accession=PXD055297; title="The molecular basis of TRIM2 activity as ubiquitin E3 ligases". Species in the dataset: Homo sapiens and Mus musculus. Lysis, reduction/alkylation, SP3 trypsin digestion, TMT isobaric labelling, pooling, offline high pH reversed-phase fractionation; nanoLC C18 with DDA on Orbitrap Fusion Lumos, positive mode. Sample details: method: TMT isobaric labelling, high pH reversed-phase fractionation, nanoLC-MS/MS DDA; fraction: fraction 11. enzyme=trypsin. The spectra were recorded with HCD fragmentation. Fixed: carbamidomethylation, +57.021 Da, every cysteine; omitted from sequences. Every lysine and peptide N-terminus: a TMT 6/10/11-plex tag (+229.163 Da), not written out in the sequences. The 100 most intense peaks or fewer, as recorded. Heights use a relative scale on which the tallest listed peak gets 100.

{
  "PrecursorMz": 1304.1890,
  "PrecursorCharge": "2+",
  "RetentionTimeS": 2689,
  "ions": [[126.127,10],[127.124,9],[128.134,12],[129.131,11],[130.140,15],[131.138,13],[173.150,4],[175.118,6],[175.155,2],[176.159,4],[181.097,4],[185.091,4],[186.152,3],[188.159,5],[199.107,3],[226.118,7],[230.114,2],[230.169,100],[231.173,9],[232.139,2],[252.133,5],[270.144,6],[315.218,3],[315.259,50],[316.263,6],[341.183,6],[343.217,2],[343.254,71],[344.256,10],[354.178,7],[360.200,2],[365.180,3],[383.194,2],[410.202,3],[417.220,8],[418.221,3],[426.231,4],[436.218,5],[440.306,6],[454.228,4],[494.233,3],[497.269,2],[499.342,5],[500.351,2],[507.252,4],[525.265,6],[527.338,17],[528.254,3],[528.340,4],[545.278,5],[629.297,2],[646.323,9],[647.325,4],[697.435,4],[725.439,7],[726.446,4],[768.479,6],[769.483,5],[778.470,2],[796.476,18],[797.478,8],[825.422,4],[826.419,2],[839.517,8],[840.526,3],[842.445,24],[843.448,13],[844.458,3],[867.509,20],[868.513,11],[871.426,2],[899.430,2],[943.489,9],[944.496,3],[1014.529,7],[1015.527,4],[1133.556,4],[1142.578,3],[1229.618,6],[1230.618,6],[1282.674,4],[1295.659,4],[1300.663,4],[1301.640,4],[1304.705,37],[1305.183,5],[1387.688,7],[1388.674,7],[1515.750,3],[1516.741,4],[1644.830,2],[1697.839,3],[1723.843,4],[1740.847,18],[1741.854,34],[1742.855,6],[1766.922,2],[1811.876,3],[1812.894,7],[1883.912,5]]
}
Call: LPSPTAAPQQSASQATPVTQGQGR
Probability correct: 0.99
Modified residues: only the fixed ones
Precursor mass error: +0.7 ppm
Bonds covered: 20 of 23
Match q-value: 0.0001
Species: Mus musculus
Order taken from the database: P4-T5, P8-Q9, P17-V18
Peak labels: 126.127 tag reporter, 127.124 tag reporter, 128.134 tag reporter, 129.131 tag reporter, 130.140 tag reporter, 131.138 tag reporter, 175.118 y1, 181.097 PT-H2O internal, 185.091 PS internal, 199.107 PT internal, 226.118 PQ internal, 230.114 TQ internal, 230.169 whole tag, 231.173 whole tag isotope, 232.139 y2, 252.133 PTA-H2O internal, 270.144 PTA internal, 315.259 a1, 316.263 a1 isotope, 341.183 PTAA internal, 343.254 b1, 344.256 b1 isotope, 354.178 PQQ internal, 360.200 y3, 383.194 PSPT internal, 417.220 y4, 418.221 y4 isotope, 426.231 PVTQ internal, 440.306 b2, 454.228 PSPTA internal, 499.342 a3, 525.265 PSPTAA internal, 527.338 b3, 528.254 y5-NH3, 528.340 b3 isotope, 545.278 y5, 629.297 y6-NH3, 646.323 y6, 647.325 y6 isotope, 725.439 b5, 726.446 b5 isotope, 768.479 a6, 769.483 a6 isotope, 778.470 b6-H2O, 796.476 b6, 797.478 b6 isotope, 825.422 y8-NH3, 826.419 y8-NH3 isotope, 839.517 a7, 840.526 a7 isotope, 842.445 y8, 843.448 y8 isotope, 844.458 y8 2nd isotope, 867.509 b7, 868.513 b7 isotope, 943.489 y9, 944.496 y9 isotope, 1014.529 y10, 1015.527 y10 isotope, 1142.578 y11, 1229.618 y12, 1230.618 y12 isotope, 1295.659 parent-NH3^2, 1300.663 y13, 1387.688 y14, 1515.750 y15, 1516.741 y15 isotope, 1723.843 y17-NH3, 1740.847 y17, 1741.854 y17 isotope, 1742.855 y17 2nd isotope, 1811.876 y18, 1812.894 y18 isotope